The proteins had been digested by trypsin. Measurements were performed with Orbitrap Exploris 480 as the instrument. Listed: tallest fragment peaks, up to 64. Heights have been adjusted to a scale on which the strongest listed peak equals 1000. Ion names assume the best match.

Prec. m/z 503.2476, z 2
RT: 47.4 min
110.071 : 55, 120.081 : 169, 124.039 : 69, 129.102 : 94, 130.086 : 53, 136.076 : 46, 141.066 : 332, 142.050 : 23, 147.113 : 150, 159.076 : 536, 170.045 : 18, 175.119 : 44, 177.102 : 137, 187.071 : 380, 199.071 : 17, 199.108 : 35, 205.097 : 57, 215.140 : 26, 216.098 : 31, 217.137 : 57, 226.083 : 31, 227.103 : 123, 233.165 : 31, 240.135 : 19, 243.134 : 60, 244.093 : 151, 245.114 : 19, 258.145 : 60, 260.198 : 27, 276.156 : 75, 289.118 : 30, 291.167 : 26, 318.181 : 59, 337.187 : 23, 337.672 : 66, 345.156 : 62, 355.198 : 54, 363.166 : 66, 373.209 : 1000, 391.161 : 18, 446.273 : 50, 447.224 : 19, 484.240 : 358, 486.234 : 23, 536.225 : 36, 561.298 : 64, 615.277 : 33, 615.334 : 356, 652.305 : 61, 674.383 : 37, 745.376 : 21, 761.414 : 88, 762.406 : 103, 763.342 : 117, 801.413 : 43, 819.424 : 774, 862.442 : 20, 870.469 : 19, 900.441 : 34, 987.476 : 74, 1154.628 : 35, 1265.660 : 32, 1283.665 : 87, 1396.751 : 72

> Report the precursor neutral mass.
1004.481 Da [(m/z − 1.00728) × 2].

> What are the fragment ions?
120.081 (immonium F) | 129.102 (y1-18) | 130.086 (y1-17) | 147.113 (y1) | 159.076 (a2) | 177.102 (internal GF-28) | 187.071 (b2) | 199.108 (internal EP-28) | 205.097 (internal GF) | 215.140 (internal IE-28) | 216.098 (a3) | 226.083 (b3-18) | 227.103 (internal EP) | 243.134 (internal IE) | 244.093 (b3) | 258.145 (y2-18) | 276.156 (y2) | 318.181 (internal GFI) | 355.198 (y3-18) | 363.166 (a4) | 373.209 (y3) | 391.161 (b4) | 447.224 (internal EGFI) | 484.240 (y4-18) | 486.234 (b5-18) | 615.277 (b6-18) | 615.334 (y5) | 745.376 (y6-17) | 762.406 (y6) | 801.413 (y7-18) | 819.424 (y7)

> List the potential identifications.
1. GEGFIEPEK, probability 0.99

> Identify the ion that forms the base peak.
The peak at m/z 373.209 is y3: the last 3 residues (PEK), charge 1+.

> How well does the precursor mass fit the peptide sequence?
The error is -0.8 ppm, given a calculated m/z of 503.2480.

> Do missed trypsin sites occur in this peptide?
Missed sites: 0.